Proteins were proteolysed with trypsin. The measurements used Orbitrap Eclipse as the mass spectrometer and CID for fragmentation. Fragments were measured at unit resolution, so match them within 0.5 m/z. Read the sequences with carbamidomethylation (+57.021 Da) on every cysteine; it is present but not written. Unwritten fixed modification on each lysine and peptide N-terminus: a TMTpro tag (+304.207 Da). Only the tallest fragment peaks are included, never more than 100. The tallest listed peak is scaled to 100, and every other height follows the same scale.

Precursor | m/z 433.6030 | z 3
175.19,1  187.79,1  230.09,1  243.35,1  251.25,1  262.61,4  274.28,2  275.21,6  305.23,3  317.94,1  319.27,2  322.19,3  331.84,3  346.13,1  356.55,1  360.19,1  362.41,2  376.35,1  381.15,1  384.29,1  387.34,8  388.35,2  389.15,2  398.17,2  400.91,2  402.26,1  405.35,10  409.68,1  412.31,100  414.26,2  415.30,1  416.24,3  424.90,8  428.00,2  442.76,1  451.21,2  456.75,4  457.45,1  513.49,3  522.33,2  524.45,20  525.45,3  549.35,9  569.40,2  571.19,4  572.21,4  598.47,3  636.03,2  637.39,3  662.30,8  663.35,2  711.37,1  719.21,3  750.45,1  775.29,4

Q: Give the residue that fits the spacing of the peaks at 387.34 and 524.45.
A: The distance between the peaks is 137.11, which fits the residue mass of histidine (H), 137.06.

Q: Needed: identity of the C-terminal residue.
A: Arginine (R)

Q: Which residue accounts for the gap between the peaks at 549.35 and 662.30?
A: The residue mass of leucine or isoleucine (L/I) is 113.08, which matches the gap of 112.95.

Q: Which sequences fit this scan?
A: PM(ox)LLHLVR
Confidence in the match: 0.85
Not ruled out: P(ox)MLLHLVR (confidence 0.10)

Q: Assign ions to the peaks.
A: 387.34 y3 | 524.45 y4 | 262.61 y4++ | 637.39 y5 | 319.27 y5++ | 549.35 b2 | 662.30 b3 | 775.29 b4 | 456.75 b5++ | 513.49 b6++ | 388.35 y3 M+1 | 525.45 y4 M+1 | 663.35 b3 M+1

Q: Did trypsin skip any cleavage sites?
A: None.

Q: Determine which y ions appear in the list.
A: y3, y4 and y5.

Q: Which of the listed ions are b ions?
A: b2, b3, b4, b5 and b6.

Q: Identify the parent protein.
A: Microsomal triglyceride transfer protein large subunit (Mttp, O08601), residues 122 to 129.